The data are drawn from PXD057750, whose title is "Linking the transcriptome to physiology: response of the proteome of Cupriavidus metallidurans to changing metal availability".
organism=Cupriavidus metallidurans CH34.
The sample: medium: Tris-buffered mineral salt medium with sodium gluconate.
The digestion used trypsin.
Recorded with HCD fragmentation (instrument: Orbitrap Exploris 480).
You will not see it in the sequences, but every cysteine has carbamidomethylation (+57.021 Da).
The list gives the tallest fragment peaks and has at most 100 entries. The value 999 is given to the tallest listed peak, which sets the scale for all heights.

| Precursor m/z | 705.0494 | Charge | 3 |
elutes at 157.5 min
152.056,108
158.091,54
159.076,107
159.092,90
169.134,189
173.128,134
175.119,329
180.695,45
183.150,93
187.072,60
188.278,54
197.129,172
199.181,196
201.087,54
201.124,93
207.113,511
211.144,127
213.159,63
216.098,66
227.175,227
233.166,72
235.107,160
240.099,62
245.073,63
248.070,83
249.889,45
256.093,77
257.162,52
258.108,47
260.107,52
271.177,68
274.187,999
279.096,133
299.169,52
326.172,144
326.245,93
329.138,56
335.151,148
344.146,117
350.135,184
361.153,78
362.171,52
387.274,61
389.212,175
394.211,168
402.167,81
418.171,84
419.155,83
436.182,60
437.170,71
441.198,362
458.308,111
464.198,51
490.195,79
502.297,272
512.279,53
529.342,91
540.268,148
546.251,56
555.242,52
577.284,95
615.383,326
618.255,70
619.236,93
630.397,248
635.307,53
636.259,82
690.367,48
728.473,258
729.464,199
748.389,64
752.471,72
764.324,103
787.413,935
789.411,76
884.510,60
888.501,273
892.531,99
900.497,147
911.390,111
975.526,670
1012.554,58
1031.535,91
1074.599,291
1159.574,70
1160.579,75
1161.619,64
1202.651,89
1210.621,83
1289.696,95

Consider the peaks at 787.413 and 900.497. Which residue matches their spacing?
A gap of 113.084 fits leucine or isoleucine (L/I), residue mass 113.084.

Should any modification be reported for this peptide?
Nope.

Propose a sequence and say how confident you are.
ILVLGAGGAAMGAMLPLIECR
How sure: 0.99

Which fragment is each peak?
158.091 is y1-17, 175.119 is y1, 199.181 is a2, 227.175 is b2, 260.107 is internal-AMG, 299.169 is internal-LGAG, 326.245 is b3, 335.151 is y2, 394.211 is y6^2+, 464.198 is y3, 577.284 is y4, 690.367 is y5, 752.471 is b9, 787.413 is y6, 900.497 is y7, 1031.535 is y8, 1159.574 is y10, 1160.579 is y10 isotope

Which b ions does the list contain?
b2, b3 and b9.